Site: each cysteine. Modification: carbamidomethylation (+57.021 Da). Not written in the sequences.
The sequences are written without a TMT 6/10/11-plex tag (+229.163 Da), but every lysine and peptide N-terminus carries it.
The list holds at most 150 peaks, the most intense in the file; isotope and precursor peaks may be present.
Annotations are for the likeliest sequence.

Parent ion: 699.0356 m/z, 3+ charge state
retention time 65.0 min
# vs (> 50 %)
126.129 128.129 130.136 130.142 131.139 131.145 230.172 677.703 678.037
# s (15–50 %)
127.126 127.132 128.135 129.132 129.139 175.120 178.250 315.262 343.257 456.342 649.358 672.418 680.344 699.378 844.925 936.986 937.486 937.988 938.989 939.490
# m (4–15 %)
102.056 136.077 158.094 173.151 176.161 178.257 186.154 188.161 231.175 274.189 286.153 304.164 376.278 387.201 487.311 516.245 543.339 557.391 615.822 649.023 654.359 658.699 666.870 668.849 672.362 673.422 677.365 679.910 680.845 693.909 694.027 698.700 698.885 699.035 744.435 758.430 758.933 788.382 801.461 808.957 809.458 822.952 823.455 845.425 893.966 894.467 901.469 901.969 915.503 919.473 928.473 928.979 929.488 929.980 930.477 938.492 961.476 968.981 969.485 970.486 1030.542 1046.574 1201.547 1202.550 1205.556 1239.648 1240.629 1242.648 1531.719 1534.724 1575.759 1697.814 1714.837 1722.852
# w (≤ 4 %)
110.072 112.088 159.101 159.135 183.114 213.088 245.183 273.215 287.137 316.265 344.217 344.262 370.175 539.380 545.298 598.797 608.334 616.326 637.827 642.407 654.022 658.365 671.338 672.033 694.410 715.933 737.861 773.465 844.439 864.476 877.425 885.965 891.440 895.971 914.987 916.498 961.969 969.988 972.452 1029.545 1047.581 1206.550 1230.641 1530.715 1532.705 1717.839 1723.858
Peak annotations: 678.04 -> precursor-CH4SO^3+ M+1; 230.17 -> cleaved tag; 131.15 -> reporter ion; 126.13 -> reporter ion; 131.14 -> reporter ion; 130.14 -> reporter ion; 130.14 -> reporter ion; 677.70 -> precursor-CH4SO^3+; 128.13 -> reporter ion; 127.13 -> reporter ion; 127.13 -> reporter ion; 175.12 -> y1; 129.14 -> reporter ion; 672.42 -> b4; 129.13 -> reporter ion; 343.26 -> b1; 128.14 -> reporter ion; 456.34 -> b2; 315.26 -> a1; 758.43 -> b9^2+; 516.25 -> y4-CH4SO; 801.46 -> b5; 822.95 -> b10^2+; 758.93 -> b9^2+ M+1; 387.20 -> y3-CH4SO; 823.46 -> b10^2+ M+1; 158.09 -> y1-NH3; 304.16 -> y2; 699.04 -> precursor^3+; 673.42 -> b4 M+1; 231.18 -> cleaved tag M+1; 557.39 -> b3; 102.06 -> E immonium; 693.91 -> b8^2+; 286.15 -> y2-H2O; 915.50 -> b6; 1575.76 -> y11-CH4SO; 1030.54 -> b7 M+1; 1029.55 -> b7; 539.38 -> b3-H2O; 112.09 -> R-NH3 immonium; 316.27 -> a1 M+1; 1230.64 -> y8-CH4SO; 694.41 -> b8^2+ M+1; 773.47 -> a5; 287.14 -> y2-NH3; 916.50 -> b6 M+1; 344.26 -> b1 M+1
Sequence: ILTDENNKEEM(+15.99)ER
Conf.: 0.99
Modifications: oxidation on M11 | Chemical formula: C81[13C]8H149N21[15N]2O32S | Precursor error: +8.6 ppm | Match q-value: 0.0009 | Protein: FAD linked oxidase domain protein (Dhaf_4518, B8FWM1) | Protein's organism: Desulfitobacterium hafniense | Precursor neutral mass: 2094.085 Da | Order taken from the database: none

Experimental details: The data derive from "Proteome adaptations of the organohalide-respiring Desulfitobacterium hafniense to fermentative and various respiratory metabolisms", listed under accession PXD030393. The sample under study is from Desulfitobacterium hafniense DCB-2. Experimental condition: strain: DCB-2; material: cells; extract: OFF-Gel peptide fraction; fraction: 01. The proteins had been digested by trypsin. Mass spectrometer: Orbitrap Fusion Lumos. Fragmentation method: HCD.